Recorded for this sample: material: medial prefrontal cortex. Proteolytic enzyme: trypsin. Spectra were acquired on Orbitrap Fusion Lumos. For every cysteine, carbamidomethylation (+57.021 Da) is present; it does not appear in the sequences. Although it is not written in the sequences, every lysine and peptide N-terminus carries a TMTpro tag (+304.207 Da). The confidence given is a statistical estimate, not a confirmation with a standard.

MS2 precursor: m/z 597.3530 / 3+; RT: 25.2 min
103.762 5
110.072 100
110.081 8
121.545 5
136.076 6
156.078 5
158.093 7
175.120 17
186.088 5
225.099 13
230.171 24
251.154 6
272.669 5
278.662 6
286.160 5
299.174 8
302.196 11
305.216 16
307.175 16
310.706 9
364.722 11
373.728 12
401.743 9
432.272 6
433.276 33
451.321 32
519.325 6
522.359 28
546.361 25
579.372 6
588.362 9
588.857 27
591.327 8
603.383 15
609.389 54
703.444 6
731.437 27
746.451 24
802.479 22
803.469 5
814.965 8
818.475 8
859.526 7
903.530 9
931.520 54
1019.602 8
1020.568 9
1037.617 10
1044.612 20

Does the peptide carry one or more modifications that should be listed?
No modifications to list.

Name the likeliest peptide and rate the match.
#1 QLGQAEIHSAK, near certain, 99%

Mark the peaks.
451.32 -> y1, 522.36 -> y2, 609.39 -> y3, 746.45 -> y4, 373.73 -> y4^2, 859.53 -> y5, 433.28 -> b1, 546.36 -> b2, 603.38 -> b3, 731.44 -> b4, 802.48 -> b5, 931.52 -> b6, 1044.61 -> b7, 591.33 -> b8^2, 364.72 -> y4-H2O^2, 703.44 -> a4, 903.53 -> a6, 158.09 -> int(GQ-CO), 186.09 -> int(GQ), 225.10 -> int(HS), 299.17 -> int(LGQ), 110.07 -> immonium H, 305.22 -> cleaved tag

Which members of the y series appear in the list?
y1, y2, y3, y4 and y5.

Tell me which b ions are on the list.
b1, b2, b3, b4, b5, b6, b7 and b8.

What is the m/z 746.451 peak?
The peak at m/z 746.451 is assigned to y4, which represents the last 4 residues (HSAK), charge 1+.